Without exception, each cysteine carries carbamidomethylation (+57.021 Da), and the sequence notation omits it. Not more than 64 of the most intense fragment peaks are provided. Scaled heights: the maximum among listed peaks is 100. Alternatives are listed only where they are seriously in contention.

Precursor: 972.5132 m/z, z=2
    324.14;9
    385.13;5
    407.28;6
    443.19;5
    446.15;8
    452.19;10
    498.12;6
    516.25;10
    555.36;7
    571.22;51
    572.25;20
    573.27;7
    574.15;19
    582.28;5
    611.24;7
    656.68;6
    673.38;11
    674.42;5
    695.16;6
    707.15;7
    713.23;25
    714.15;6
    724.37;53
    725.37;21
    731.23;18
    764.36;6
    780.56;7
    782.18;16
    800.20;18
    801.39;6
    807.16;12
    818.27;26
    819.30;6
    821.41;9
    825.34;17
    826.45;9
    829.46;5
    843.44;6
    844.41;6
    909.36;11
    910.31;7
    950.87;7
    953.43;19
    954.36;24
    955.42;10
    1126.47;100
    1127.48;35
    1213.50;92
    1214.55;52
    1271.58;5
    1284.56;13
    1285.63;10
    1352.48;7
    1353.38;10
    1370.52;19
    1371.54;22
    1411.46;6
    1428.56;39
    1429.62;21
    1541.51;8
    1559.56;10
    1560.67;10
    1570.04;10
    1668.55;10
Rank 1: TALVMGSASPQDLVQAVEK
ID confidence: secure, 99%
Other possibilities: none found
Modifications: none
Molecular formula: C83H142N22O29S
Monoisotopic mass: 1943.0034 Da
Error: +4.4 ppm
Share of listed intensity explained: 59%
Protein match: Copper-exporting P-type ATPase (copA, Q8XD24)
Taxon: Escherichia coli
Observed mass: 1943.012 Da
Stretches of unproven order: T1-V4, P10-L13, A16-K19
Peak identities: {"1126.47": "y10", "1213.50": "y11", "1214.55": "y11 isotope", "1428.56": "y14", "1127.48": "y10 isotope", "818.27": "b9", "713.23": "b8-H2O", "1371.54": "y13", "1429.62": "y14 isotope", "1370.52": "b14", "574.15": "y5", "800.20": "b9-H2O", "731.23": "b8", "1284.56": "y12", "673.38": "y6", "1285.63": "y12 isotope", "516.25": "b5", "1559.56": "y15", "1560.67": "y15 isotope", "446.15": "y4", "1352.48": "b14-H2O", "780.56": "y15 2+", "801.39": "b9-H2O isotope", "714.15": "b8-H2O isotope", "498.12": "b5-H2O", "819.30": "b9 isotope", "674.42": "y6 isotope", "385.13": "b4", "1271.58": "b13"}

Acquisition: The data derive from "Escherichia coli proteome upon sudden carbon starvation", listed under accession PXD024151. Origin (species): Escherichia coli. Sample details: material: cells. The protein sample was treated with trypsin for digestion. The fragmentation method was CID, and the measurements were made on LTQ Orbitrap Elite. Expect fragment mass errors of up to 0.5 m/z.